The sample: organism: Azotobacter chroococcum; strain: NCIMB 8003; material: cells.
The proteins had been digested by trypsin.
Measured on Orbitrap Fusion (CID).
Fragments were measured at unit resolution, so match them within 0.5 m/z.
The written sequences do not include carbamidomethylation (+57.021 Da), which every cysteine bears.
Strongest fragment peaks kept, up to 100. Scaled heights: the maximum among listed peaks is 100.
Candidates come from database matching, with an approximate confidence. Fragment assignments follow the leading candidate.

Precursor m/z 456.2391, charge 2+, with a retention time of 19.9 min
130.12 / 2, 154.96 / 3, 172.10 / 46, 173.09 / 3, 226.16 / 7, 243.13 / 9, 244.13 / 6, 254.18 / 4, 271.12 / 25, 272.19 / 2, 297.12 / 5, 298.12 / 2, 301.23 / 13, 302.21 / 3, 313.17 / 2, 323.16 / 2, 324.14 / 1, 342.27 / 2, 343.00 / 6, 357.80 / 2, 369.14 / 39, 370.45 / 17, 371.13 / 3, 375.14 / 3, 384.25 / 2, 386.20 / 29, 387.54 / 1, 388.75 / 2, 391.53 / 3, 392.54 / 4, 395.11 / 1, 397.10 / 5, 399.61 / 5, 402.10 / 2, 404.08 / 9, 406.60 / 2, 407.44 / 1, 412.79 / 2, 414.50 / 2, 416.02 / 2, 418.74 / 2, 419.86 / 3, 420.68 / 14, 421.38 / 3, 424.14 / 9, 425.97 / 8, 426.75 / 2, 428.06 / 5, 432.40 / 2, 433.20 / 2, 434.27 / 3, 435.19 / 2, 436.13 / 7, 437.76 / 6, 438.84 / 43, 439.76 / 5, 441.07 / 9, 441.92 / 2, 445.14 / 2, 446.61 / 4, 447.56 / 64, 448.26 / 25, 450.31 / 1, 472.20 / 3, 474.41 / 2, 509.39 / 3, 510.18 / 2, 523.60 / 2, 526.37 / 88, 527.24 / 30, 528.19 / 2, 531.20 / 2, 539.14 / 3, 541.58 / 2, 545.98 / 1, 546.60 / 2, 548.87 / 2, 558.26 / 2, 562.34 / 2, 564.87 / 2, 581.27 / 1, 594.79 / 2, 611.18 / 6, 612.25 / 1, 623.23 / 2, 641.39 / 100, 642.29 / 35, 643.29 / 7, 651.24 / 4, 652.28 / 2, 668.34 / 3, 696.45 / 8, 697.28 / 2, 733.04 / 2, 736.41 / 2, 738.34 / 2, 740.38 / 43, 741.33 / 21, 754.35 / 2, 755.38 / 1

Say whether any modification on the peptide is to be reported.
No, none.

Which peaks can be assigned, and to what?
b2 (172.10) | y2-H2O (226.16) | a3 (243.13) | b3-NH3 (254.18) | b3 (271.12) | y3 (301.23) | b4-NH3 (369.14) | b4 (386.20) | parent-H2O++ (447.56) | y5 (526.37) | y5 M+1 (527.24) | y6 (641.39) | y6 M+1 (642.29) | b7-NH3 (651.24) | b7-NH3 M+1 (652.28) | b7 (668.34) | y7 (740.38) | y7 M+1 (741.33)

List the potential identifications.
GNVDPQGPK (0.99)

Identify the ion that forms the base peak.
The peak at m/z 641.39 belongs to y6, i.e. the last 6 residues (DPQGPK), charge 1+.

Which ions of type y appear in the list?
y3, y5, y6 and y7.

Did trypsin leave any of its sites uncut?
No.